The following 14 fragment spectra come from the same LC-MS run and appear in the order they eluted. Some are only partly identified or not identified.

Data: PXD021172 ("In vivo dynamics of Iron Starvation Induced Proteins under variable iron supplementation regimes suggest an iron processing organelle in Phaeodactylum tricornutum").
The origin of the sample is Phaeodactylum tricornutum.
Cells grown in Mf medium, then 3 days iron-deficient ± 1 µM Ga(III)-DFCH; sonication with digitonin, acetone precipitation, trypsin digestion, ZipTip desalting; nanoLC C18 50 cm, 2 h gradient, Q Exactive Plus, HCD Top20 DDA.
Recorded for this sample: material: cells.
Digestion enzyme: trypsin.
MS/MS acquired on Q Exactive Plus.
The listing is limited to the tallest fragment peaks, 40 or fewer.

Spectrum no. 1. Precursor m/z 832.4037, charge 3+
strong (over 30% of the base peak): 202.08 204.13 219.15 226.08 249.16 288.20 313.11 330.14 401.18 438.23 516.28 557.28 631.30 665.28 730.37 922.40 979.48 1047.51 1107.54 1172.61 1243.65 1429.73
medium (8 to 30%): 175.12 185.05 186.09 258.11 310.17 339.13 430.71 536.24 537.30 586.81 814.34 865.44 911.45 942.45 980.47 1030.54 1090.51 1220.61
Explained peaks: 1172.61 (y10) | 330.14 (b3) | 1047.51 (y18++) | 202.08 (b2) | 313.11 (b3-NH3) | 1243.65 (y11) | 665.28 (int PAETHE) | 1429.73 (y12) | 401.18 (b4) | 586.81 (y10++) | 185.05 (b2-NH3)
Top candidate: SNQAPAETHEWAPEEQELTAKK with an M+1 precursor
Assignment confidence: 90%
Not ruled out: none
Monoisotopic mass: 2493.1772 Da
Species: Phaeodactylum tricornutum
Measured neutral mass: 2494.189 Da (M+1 peak)
Residues whose order the peaks leave open: S1-N2, P5-E10, P13-K22

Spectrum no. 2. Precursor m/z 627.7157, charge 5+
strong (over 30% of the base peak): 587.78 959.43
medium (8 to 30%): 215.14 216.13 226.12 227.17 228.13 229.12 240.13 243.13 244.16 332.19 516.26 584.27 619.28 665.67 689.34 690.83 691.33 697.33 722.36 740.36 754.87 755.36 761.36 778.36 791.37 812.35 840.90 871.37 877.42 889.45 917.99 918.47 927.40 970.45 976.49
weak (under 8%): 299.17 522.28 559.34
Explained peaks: 689.34 (y19+++) | 871.37 (b8) | 812.35 (b16-NH3++) | 665.67 (y18+++) | 917.99 (y17++) | 970.45 (b9) | 332.19 (y8+++) | 722.36 (y20+++) | 889.45 (y16++) | 559.34 (y5)
Top candidate: TKDPNEGEVVAC[Carbamidomethyl]GPGEKDVTGQLH[Carbamidomethyl]PTTLK
Assignment confidence: 20%
Not ruled out: TKDPNEGEVVAC[Carbamidomethyl]GPGEKD[Carbamidomethyl]VTGQLHPTTLK, probability 10%; TKDPNEGEVVAC[Carbamidomethyl]GPGE[Carbamidomethyl]KDVTGQLHPTTLK, probability 10%; other, probability 60%
Measured neutral mass: 3133.542 Da

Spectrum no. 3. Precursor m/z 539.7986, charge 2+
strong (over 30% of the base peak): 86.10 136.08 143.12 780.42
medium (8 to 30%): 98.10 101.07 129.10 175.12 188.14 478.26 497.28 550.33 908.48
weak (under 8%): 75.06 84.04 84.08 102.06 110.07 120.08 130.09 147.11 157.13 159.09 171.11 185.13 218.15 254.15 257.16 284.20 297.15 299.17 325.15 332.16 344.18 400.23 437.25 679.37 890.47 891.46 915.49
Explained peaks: 143.12 (a1) | 136.08 (imm. Y) | 86.10 (imm. L/I) | 780.42 (y6) | 175.12 (y1) | 908.48 (y7) | 101.07 (imm. Q) | 550.33 (y4) | 84.04 (imm. E-H2O) | 891.46 (y7-NH3) | 679.37 (y5) | 171.11 (b1) | 437.25 (y3) | 890.47 (y7-H2O) | 299.17 (b2) | 102.06 (imm. E) | 344.18 (int TEL) | 257.16 (y2-NH3)
Top candidate: [Carbamidomethyl]-IQTELYVR
Assignment confidence: 90%
Not ruled out: none
Monoisotopic mass: 1077.5819 Da
Mass error: +0.7 ppm
Species: Phaeodactylum tricornutum
Measured neutral mass: 1077.583 Da
Residues whose order the peaks leave open: Y6-V7

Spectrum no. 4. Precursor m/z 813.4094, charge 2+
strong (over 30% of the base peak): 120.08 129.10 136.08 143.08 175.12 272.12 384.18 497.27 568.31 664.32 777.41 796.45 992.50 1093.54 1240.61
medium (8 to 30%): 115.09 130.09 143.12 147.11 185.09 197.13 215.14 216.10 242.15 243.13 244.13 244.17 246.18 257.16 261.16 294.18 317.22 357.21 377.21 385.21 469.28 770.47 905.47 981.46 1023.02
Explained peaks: 1093.54 (y10) | 272.12 (b3) | 664.32 (y6) | 1240.61 (y11) | 143.08 (b2) | 175.12 (y1) | 992.50 (y9) | 120.08 (imm. F) | 777.41 (y7) | 244.13 (a3) | 377.21 (y3) | 243.13 (int EL) | 905.47 (y8) | 115.09 (a2) | 385.21 (b4) | 216.10 (int SQ) | 215.14 (int EL-CO) | 242.15 (int QL) | 357.21 (a4) | 261.16 (int LF)
Top candidate: AAELFTSQLGTETTR with an M+1 precursor
Assignment confidence: 90%
Not ruled out: none
Monoisotopic mass: 1623.8104 Da
Species: Phaeodactylum tricornutum
Measured neutral mass: 1624.804 Da (M+1 peak)
Residues whose order the peaks leave open: G10-E12

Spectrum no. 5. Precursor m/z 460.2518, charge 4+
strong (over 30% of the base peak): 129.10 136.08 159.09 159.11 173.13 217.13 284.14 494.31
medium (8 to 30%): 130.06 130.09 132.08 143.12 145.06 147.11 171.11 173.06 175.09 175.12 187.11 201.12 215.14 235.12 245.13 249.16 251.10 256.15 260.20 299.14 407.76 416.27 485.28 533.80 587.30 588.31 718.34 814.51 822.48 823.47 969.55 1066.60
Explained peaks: 159.11 (a2) | 159.09 (imm. W) | 173.13 (int SI-CO) | 129.10 (y1-H2O) | 217.13 (int PF-CO) | 494.31 (y4) | 284.14 (int PW) | 533.80 (y9++) | 147.11 (y1) | 235.12 (int PH) | 130.09 (y1-NH3) | 822.48 (y7) | 187.11 (b2) | 201.12 (int SI) | 245.13 (int PF) | 1066.60 (y9) | 969.55 (y8) | 485.28 (y8++) | 260.20 (y2) | 215.14 (int IT)
Top candidate: SVSITPWPFAEKPHLK with an M+1 precursor
Assignment confidence: 90%
Not ruled out: none
Monoisotopic mass: 1835.9934 Da
Species: Phaeodactylum tricornutum
Measured neutral mass: 1836.978 Da (M+1 peak)
Residues whose order the peaks leave open: S1-V2, S3-W7, A10-K12, P13-H14

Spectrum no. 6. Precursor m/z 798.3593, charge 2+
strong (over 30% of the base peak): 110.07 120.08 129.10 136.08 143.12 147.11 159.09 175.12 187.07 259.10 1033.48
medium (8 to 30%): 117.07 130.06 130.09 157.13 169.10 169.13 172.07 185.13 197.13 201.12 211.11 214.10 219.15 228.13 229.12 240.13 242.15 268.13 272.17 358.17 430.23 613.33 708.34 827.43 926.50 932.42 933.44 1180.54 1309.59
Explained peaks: 120.08 (imm. F) | 175.12 (y1) | 1033.48 (y9) | 187.07 (b2) | 1180.54 (y10) | 268.13 (b3-H2O) | 1309.59 (y11)
Top candidate: EGVEFTDDDVEAIR with an M+1 precursor
Assignment confidence: 85%
Not ruled out: other, probability 15%
Monoisotopic mass: 1593.7158 Da
Species: Phaeodactylum tricornutum
Measured neutral mass: 1594.704 Da (M+1 peak)
Residues whose order the peaks leave open: E1-G2, T6-I13

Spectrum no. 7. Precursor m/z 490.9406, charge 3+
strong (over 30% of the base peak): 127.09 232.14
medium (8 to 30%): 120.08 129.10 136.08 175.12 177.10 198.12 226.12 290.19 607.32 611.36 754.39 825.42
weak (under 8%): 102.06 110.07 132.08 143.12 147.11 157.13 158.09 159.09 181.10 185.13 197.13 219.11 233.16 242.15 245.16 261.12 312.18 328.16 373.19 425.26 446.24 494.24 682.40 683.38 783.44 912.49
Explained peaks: 177.10 (a1) | 120.08 (imm. F) | 175.12 (y1) | 290.19 (a2) | 611.36 (y5) | 425.26 (y3) | 783.44 (y7) | 682.40 (y6) | 446.24 (b3) | 912.49 (y8) | 110.07 (imm. H) | 158.09 (y1-NH3) | 102.06 (imm. E) | 312.18 (y2)
Top candidate: [Carbamidomethyl]-FIQLETASVLHR
Assignment confidence: 70%
Not ruled out: other, probability 30%
Measured neutral mass: 1469.800 Da

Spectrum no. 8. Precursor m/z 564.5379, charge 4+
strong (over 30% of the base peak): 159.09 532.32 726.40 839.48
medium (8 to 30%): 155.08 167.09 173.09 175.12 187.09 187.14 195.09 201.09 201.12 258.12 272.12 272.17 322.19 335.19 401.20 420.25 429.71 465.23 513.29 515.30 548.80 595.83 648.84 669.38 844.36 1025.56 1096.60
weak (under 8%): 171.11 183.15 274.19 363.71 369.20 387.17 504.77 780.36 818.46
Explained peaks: 532.32 (y4) | 726.40 (y6) | 159.09 (imm. W) | 839.48 (y7) | 175.12 (y1) | 669.38 (y5) | 201.09 (int AE) | 173.09 (int AE-CO) | 548.80 (y9++) | 513.29 (y8++) | 272.12 (int AEA) | 648.84 (y11++) | 258.12 (int AW) | 844.36 (b9) | 420.25 (y7++) | 1025.56 (y8) | 195.09 (int GH) | 1096.60 (y9) | 155.08 (int GP) | 335.19 (y5++) | 322.19 (y2) | 167.09 (int GH-CO) | 515.30 (y4-NH3) | 504.77 (y8-NH3++) | 387.17 (int EAW) | 780.36 (b9-CH4SO) | 171.11 (int GI) | 363.71 (y6++)
Top candidate: AGPM[Oxidation]NKGDGIAEAWLGHPIFR with an M+2 precursor
Assignment confidence: 90%
Not ruled out: AGP[Oxidation]MNKGDGIAEAWLGHPIFR with an M+2 precursor, probability 5%
Monoisotopic mass: 2252.1161 Da
Species: Phaeodactylum tricornutum
Measured neutral mass: 2254.122 Da (M+2 peak)
Residues whose order the peaks leave open: A1-G9, A11-E12, P18-I19

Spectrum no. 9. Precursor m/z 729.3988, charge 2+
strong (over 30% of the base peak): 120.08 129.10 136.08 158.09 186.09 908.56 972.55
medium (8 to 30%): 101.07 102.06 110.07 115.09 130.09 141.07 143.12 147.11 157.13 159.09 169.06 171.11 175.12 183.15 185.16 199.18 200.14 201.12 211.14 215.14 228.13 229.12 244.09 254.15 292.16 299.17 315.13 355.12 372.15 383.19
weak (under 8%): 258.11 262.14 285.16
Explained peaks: 129.10 (y1-H2O) | 186.09 (b2) | 972.55 (y9) | 908.56 (y9-CH4SO) | 158.09 (a2) | 147.11 (y1) | 372.15 (b4) | 102.06 (imm. E) | 315.13 (b3) | 130.09 (y1-NH3) | 355.12 (b4-NH3) | 299.17 (int NAL) | 169.06 (b2-NH3) | 285.16 (int VNA) | 258.11 (int AEG)
Top candidate: NAEGLPLVNALAM[Oxidation]K with an M+1 precursor
Assignment confidence: 75%
Not ruled out: NAEGLP[Oxidation]LVNALAMK with an M+1 precursor, probability 5%; other, probability 20%
Species: Phaeodactylum tricornutum
Measured neutral mass: 1456.783 Da (M+1 peak)

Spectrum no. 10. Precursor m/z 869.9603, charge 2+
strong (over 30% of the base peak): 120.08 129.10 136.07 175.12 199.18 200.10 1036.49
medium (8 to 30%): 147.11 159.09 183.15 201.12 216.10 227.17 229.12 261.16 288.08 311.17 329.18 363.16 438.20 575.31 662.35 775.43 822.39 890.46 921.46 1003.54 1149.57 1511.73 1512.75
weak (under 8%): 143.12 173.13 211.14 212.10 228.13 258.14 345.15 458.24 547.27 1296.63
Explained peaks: 199.18 (a2) | 120.08 (imm. F) | 129.10 (y1-H2O) | 1036.49 (y9) | 227.17 (b2) | 363.16 (int GGTF) | 822.39 (y7) | 147.11 (y1) | 201.12 (y2-NH3) | 1149.57 (y10) | 1511.73 (y14) | 216.10 (int GGT) | 921.46 (y8) | 229.12 (int ID) | 329.18 (int IGGT) | 261.16 (int FI) | 547.27 (y5) | 228.13 (int IGG) | 1296.63 (y11)
Top candidate: IIGGTFIDVFQEEAAK with an M+1 precursor
Assignment confidence: 99%
Not ruled out: none
Monoisotopic mass: 1736.8985 Da
Species: Phaeodactylum tricornutum
Measured neutral mass: 1737.906 Da (M+1 peak)
Residues whose order the peaks leave open: G3-T5, F10-Q11, E12-A15

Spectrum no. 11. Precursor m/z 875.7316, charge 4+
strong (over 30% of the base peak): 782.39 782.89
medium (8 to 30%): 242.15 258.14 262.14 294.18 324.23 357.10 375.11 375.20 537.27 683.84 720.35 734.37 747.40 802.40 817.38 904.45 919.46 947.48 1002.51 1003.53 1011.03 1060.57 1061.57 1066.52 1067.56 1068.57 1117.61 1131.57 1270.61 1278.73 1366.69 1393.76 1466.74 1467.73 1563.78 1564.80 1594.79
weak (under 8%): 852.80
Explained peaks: 904.45 (y8) | 1366.69 (y12) | 1067.56 (y19++) | 1003.53 (y9) | 1278.73 (y23++) | 375.11 (int DDGS) | 1002.51 (y18-NH3++) | 258.14 (y2-H2O) | 324.23 (int PLL) | 242.15 (int IGA) | 1594.79 (y14) | 1011.03 (y18++) | 683.84 (y12++) | 852.80 (y23+++)
Top candidate: LLDDGSIGATPLLVLANKIDLPEHVGESELIEK with an M+1 precursor
Assignment confidence: 60%
Not ruled out: other, probability 40%
Measured neutral mass: 3498.897 Da (M+1 peak)

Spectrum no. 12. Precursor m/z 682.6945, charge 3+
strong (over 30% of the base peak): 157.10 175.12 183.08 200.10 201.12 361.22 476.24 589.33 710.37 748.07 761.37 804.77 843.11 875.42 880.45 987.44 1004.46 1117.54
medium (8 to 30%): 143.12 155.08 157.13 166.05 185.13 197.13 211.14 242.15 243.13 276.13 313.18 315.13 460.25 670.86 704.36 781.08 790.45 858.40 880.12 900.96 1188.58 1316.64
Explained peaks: 875.42 (y8) | 361.22 (y3) | 175.12 (y1) | 1004.46 (y9) | 589.33 (y5) | 761.37 (y7) | 200.10 (int GAA) | 476.24 (y4) | 157.10 (b2) | 987.44 (y9-NH3) | 1117.54 (y10) | 157.13 (int LA-CO) | 1188.58 (y11) | 185.13 (int LA) | 704.36 (y6) | 900.96 (y18-NH3++) | 242.15 (int ALG) | 1316.64 (y13) | 313.18 (int ALGA) | 276.13 (int AGF) | 243.13 (int LE)
Top candidate: GVAGFLALGAALENGDIDSVR with an M+1 precursor
Assignment confidence: 99%
Not ruled out: none
Monoisotopic mass: 2044.0589 Da
Species: Phaeodactylum tricornutum
Measured neutral mass: 2045.062 Da (M+1 peak)
Residues whose order the peaks leave open: G1-V2, A3-L8, G9-A10, S19-V20

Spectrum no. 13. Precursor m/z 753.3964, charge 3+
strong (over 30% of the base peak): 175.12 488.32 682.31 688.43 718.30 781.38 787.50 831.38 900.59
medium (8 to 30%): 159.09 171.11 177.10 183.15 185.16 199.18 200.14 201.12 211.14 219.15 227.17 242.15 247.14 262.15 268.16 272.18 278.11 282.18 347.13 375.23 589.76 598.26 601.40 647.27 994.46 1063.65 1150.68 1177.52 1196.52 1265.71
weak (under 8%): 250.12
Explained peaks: 831.38 (b7) | 688.43 (y6) | 787.50 (y7) | 718.30 (b6) | 900.59 (y8) | 175.12 (y1) | 488.32 (y4) | 177.10 (a1) | 375.23 (y3) | 994.46 (b8) | 278.11 (int YN) | 1177.52 (b10-H2O) | 262.15 (y2) | 647.27 (b5) | 601.40 (y5) | 201.12 (int SL) | 1063.65 (y9) | 199.18 (int LL-CO) | 227.17 (int LL) | 1150.68 (y10) | 250.12 (int YN-CO)
Top candidate: [Carbamidomethyl]-FPETDAIYNSYLVSLLISR
Assignment confidence: 55%
Not ruled out: FPETD[Carbamidomethyl]AIYNSYLVSLLISR, probability 10%; FPE[Carbamidomethyl]TDAIYNSYLVSLLISR, probability 10%; other, probability 25%
Measured neutral mass: 2257.167 Da

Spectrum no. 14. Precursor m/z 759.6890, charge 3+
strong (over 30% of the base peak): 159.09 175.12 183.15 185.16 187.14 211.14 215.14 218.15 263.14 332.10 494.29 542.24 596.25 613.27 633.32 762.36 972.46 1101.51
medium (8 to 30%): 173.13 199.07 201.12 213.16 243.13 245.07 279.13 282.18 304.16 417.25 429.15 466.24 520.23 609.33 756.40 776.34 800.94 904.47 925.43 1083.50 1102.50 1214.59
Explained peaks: 332.10 (b2) | 159.09 (imm. W) | 613.27 (b5) | 1101.51 (y9) | 542.24 (b4) | 596.25 (b5-NH3) | 218.15 (y2) | 187.14 (int TL-CO) | 215.14 (int TL) | 211.14 (int PI) | 494.29 (y4) | 972.46 (y8) | 183.15 (int PI-CO) | 201.12 (y2-NH3) | 1214.59 (y10) | 609.33 (y5) | 282.18 (int PIA) | 776.34 (b6) | 243.13 (int LE) | 756.40 (y6) | 429.15 (b3) | 1083.50 (y9-H2O)
Top candidate: [Carbamidomethyl]-C[Carbamidomethyl]NPIAYWTLEDTFDYIAK
Assignment confidence: 75%
Not ruled out: other, probability 25%
Measured neutral mass: 2276.045 Da